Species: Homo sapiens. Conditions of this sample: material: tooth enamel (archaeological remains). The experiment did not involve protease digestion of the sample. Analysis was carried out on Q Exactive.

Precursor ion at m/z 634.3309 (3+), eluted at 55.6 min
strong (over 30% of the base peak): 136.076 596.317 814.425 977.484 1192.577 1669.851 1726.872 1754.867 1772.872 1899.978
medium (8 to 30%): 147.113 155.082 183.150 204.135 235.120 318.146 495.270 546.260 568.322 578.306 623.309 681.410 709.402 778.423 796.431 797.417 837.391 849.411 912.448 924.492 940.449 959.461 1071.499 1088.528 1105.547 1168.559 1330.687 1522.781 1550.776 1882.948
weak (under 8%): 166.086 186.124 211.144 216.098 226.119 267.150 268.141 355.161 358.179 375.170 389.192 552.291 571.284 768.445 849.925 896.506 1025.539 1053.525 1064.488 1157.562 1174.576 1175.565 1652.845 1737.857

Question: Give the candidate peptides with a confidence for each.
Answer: (pyro)-QRLNTLSQYSRYGFGK 0.90

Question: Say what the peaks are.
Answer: 596.317 = b5, 977.484 = y8, 1754.867 = b15, 1192.577 = y10, 1726.872 = a15, 814.425 = y7, 136.076 = Imm-Y, 1550.776 = b13, 709.402 = b6, 1105.547 = y9, 924.492 = b8, 796.431 = b7, 1088.528 = y9-NH3, 568.322 = a5, 778.423 = b7-H2O, 204.135 = y2, 495.270 = b4, 1330.687 = b11, 681.410 = a6, 147.113 = y1, 578.306 = b5-H2O, 1522.781 = a13, 268.141 = b2, 186.124 = y2-H2O, 571.284 = y5, 1157.562 = b10-NH3, 216.098 = internal NT

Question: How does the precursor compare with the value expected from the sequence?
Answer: The error is +6.2 ppm relative to the theoretical m/z of 634.3270.